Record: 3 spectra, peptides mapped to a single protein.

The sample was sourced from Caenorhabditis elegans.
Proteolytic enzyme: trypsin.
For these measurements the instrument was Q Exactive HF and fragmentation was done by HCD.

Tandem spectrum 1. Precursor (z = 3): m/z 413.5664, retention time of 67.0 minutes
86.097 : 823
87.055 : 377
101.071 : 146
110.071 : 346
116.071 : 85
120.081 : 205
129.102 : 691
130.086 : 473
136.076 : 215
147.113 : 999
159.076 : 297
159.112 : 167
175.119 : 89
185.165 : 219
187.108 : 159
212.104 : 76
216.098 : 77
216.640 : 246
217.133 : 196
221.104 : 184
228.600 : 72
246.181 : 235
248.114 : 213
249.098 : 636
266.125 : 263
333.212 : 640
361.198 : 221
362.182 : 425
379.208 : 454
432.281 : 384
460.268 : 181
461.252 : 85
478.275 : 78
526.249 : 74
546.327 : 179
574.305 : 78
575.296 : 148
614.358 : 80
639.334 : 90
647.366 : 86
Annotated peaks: 147.11 y1 +K | 246.18 y2 +V | 333.21 y3 +S | 432.28 y4 +V | 216.64 y4²⁺ | 546.33 y5 +N | 647.37 y6 +T | 266.13 b2 +QH | 379.21 b3 +L | 478.28 b4 +V | 129.10 y1-H2O | 130.09 y1-NH3 | 248.11 b2-H2O | 249.10 b2-NH3 | 361.20 b3-H2O | 362.18 b3-NH3 | 460.27 b4-H2O | 461.25 b4-NH3 | 574.31 b5-H2O | 575.30 b5-NH3 | 101.07 a1 | 159.11 internal VS-CO | 187.11 internal VS | 216.10 internal NT | 86.10 L/I immonium | 87.06 N immonium | 110.07 H immonium
Assignment: QHLVNTNVSVK
Match probability: 0.99

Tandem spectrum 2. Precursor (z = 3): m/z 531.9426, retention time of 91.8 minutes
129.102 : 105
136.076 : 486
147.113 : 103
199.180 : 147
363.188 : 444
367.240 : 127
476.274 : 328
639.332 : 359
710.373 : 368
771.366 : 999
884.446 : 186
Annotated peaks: 147.11 y1 +K | 363.19 y3 +SE | 476.27 y4 +L | 639.33 y5 +Y | 710.37 y6 +A | 367.24 b3 +RPL | 771.37 b7 | 884.45 b8 +L | 129.10 y1-H2O | 136.08 Y immonium
Assignment: RPLSDSDLAYLSEK
Match probability: 0.99

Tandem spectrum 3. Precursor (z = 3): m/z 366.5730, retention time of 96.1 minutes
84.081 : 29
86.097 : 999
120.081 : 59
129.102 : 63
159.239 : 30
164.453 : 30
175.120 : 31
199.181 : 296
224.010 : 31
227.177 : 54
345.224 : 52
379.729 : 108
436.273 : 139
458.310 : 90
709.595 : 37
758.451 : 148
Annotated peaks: 175.12 y1 +R | 345.22 y3 +GI | 458.31 y4 +L | 758.45 y7 +GDK | 379.73 y7²⁺ | 436.27 y8²⁺ +I | 227.18 b2 +LL | 199.18 a2 | 84.08 K-NH3 immonium | 86.10 L/I immonium
Assignment: LLIGDKLGIR
Match probability: 0.99

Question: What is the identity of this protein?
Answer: Signal transducer and activator of transcription 1 (sta-1, Q9NAD6).

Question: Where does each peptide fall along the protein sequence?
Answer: LLIGDKLGIR (221-230), QHLVNTNVSVK (231-241), RPLSDSDLAYLSEK (411-424).

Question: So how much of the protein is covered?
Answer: 35 of its 706 residues (5%).